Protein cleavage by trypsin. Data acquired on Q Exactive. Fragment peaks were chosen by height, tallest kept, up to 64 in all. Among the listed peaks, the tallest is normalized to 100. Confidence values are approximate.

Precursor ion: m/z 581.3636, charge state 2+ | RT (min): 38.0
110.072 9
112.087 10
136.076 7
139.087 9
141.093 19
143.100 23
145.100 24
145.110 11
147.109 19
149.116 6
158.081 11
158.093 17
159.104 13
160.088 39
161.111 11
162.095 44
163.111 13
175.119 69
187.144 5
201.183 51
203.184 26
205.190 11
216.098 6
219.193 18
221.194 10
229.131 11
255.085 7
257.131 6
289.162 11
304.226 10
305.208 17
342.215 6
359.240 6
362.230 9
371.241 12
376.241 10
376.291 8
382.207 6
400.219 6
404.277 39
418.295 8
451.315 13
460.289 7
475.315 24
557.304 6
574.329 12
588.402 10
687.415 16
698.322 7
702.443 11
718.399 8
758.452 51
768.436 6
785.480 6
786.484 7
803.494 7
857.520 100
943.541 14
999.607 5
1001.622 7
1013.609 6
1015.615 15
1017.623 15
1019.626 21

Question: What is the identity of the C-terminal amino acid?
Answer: Arginine, written R.

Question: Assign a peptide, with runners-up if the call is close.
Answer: (itraq8)-VALNTLAR, probability 99%

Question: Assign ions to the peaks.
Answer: 175.119 = y1; 359.240 = y3; 460.289 = y4; 574.329 = y5; 687.415 = y6; 758.452 = y7; 404.277 = b1; 475.315 = b2; 588.402 = b3; 702.443 = b4; 803.494 = b5; 158.093 = y1-NH3; 229.131 = y2-NH3; 342.215 = y3-NH3; 557.304 = y5-NH3; 785.480 = b5-H2O; 400.219 = int ALNT; 112.087 = R-NH3 immonium